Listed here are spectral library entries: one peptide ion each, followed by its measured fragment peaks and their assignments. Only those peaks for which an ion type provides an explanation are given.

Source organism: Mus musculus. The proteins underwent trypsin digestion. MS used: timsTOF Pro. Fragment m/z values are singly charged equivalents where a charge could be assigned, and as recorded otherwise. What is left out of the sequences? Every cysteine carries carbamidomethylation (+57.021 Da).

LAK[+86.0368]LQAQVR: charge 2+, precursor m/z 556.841
399.259 [7] [b3]
473.284 [3] [y4]
512.345 [2] [b4]
601.342 [19] [y5]
714.424 [24] [y6]
928.557 [14] [y7]
938.568 [1] [b8]
999.591 [6] [y8]
1112.674 [100] [parent]
Estimated probability: 0.90